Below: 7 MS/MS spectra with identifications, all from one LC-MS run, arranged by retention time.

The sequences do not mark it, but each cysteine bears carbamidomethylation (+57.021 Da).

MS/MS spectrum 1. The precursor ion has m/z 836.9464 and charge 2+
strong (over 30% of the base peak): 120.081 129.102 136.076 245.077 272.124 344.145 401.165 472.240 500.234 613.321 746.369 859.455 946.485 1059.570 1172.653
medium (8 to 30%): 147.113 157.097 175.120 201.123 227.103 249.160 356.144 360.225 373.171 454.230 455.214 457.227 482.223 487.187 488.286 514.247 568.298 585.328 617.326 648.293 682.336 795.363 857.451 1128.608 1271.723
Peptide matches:
#1 GVDEVIISLEEQNVK picked at isotope +1 - very strong
Peaks accounted for:
- a2, 129.102
- y1, 147.113
- b2, 157.097
- int(IS), 201.123
- int(DE), 245.077
- b3, 272.124
- int(VDE), 344.145
- y3, 360.225
- a4, 373.171
- b4, 401.165
- int(DEVI), 457.227
- a5, 472.240
- b5-H2O, 482.223
- y4, 488.286
- b5, 500.234
- a6, 585.328
- b6, 613.321
- y5, 617.326
- y6, 746.369
- y7, 859.455
- y8, 946.485
- y9, 1059.570
- y10, 1172.653
- y11, 1271.723

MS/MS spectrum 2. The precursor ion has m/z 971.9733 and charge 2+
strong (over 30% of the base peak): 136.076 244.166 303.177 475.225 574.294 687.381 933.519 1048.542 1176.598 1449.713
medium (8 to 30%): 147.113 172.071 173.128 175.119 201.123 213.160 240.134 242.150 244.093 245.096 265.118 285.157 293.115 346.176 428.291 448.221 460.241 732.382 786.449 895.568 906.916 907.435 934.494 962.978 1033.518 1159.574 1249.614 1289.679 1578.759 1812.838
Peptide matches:
#1 VTYECIQDFVLVGDQR picked at isotope +1 - very strong
Peaks accounted for:
- imm(Y), 136.076
- a2, 173.128
- y1, 175.119
- b2, 201.123
- int(VL), 213.160
- int(IQ), 242.150
- int(QD), 244.093
- int(TY), 265.118
- int(YE), 293.115
- y2, 303.177
- b3-H2O, 346.176
- y4, 475.225
- y5, 574.294
- y6, 687.381
- y7, 786.449
- y8, 933.519
- y9, 1048.542
- y10-NH3, 1159.574
- y10, 1176.598
- y11, 1289.679
- y12, 1449.713
- y13, 1578.759

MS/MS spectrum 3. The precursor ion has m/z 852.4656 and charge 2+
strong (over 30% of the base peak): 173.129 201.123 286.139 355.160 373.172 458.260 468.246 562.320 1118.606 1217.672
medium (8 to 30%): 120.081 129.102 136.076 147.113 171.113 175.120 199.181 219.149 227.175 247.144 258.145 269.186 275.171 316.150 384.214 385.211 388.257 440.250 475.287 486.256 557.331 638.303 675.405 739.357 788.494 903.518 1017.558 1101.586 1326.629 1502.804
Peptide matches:
#1 SLDGLVTNDIISSLQK picked at isotope +1 - very strong
Peaks accounted for:
- y1-H2O, 129.102
- y1, 147.113
- int(GL), 171.113
- a2, 173.129
- int(II-CO), 199.181
- b2, 201.123
- int(II), 227.175
- y2-NH3, 258.145
- y2, 275.171
- int(LDG), 286.139
- b3, 316.150
- b4-H2O, 355.160
- b4, 373.172
- int(DGLV), 385.211
- y3, 388.257
- y4-NH3, 458.260
- b5-H2O, 468.246
- y4, 475.287
- b5, 486.256
- y5, 562.320
- y6, 675.405
- y7, 788.494
- y8, 903.518
- y9, 1017.558
- y10-NH3, 1101.586
- y10, 1118.606
- y11, 1217.672
- y14, 1502.804

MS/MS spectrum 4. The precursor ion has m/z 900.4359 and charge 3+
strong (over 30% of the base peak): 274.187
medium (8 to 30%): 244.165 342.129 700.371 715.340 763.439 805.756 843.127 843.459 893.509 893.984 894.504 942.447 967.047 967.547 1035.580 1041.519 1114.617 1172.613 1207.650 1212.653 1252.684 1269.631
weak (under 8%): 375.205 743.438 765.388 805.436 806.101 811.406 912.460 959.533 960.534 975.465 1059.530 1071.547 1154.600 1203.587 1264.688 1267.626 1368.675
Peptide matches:
#1 IMDQHFGLVLDPEDLM(+15.99)QPIDMPK picked at isotope +1 - strong
Peaks accounted for:
- y2, 244.165
- int(DPE), 342.129
- y3, 375.205
- y6, 700.371
- y12++, 715.340
- y7-NH3, 811.406
- b8, 942.447
- y8, 975.465
- b9, 1041.519
- b10, 1154.600
- b11, 1269.631

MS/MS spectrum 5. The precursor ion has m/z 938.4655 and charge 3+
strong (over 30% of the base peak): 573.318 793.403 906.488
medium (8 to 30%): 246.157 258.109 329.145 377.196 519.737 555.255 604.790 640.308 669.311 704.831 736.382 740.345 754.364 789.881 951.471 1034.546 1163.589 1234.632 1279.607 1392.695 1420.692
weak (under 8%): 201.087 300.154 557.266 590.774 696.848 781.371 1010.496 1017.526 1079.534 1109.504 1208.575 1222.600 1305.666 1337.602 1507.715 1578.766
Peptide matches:
#1 VAPSMAAHSVQEALDAAEQLGYPVMAR picked at isotope +1 - very strong
Peaks accounted for:
- int(EA), 201.087
- y2, 246.157
- int(QE), 258.109
- int(ALD), 300.154
- int(QEA), 329.145
- y3, 377.196
- y5, 573.318
- b12++, 604.790
- b13++, 640.308
- b14++, 696.848
- y6, 736.382
- b15++, 754.364
- b16-NH3++, 781.371
- b16++, 789.881
- y7, 793.403
- y8, 906.488
- b10, 951.471
- b20++, 1010.496
- y9-NH3, 1017.526
- y9, 1034.546
- b11, 1079.534
- y10, 1163.589
- b12, 1208.575
- y11, 1234.632
- b13, 1279.607
- y12, 1305.666
- b14, 1392.695
- y13, 1420.692
- b15, 1507.715
- b16, 1578.766

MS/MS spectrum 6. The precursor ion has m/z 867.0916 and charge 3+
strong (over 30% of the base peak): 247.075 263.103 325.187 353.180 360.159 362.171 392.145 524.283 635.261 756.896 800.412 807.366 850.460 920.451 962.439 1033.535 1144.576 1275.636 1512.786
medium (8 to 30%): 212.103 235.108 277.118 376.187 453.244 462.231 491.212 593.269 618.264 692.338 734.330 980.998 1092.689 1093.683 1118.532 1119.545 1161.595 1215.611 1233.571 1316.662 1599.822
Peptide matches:
#1 FDVFEDFVSPVTAAQTLLHSSCK picked at isotope +1 - strong
Peaks accounted for:
- a2, 235.108
- b2, 263.103
- b3, 362.171
- int(VFE), 376.187
- int(FED), 392.145
- int(DVFE), 491.212
- y5, 618.264
- y14++, 756.896
- y15++, 800.412
- y18++, 980.998
- y10, 1144.576
- y11, 1215.611
- y12, 1316.662
- y14, 1512.786
- y15, 1599.822

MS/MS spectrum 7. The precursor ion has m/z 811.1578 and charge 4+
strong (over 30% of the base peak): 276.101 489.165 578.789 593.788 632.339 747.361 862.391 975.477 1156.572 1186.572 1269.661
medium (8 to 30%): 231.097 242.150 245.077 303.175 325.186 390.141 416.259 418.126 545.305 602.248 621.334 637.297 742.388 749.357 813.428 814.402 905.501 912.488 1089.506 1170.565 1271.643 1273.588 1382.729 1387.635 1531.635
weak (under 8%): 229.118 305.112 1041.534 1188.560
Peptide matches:
#1 VKDLLEDVEDIITELQNSPNIDDSEIQR picked at isotope +1 - strong
Peaks accounted for:
- int(DL), 229.118
- int(TE), 231.097
- int(LQ), 242.150
- int(ED), 245.077
- y2, 303.175
- b3-H2O, 325.186
- y3, 416.259
- y4, 545.305
- b10++, 578.789
- y10++, 593.788
- y5, 632.339
- y11++, 637.297
- b13++, 742.388
- y6, 747.361
- y13-H2O++, 749.357
- b7, 813.428
- y7, 862.391
- b8, 912.488
- y8, 975.477
- b9, 1041.534
- y9, 1089.506
- b10, 1156.572
- y10, 1186.572
- b11, 1269.661
- y11, 1273.588
- b12, 1382.729
- y12, 1387.635

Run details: Species of origin: Psylliodes chrysocephalus. Proteins were digested with trypsin. These are HCD spectra acquired on Q Exactive.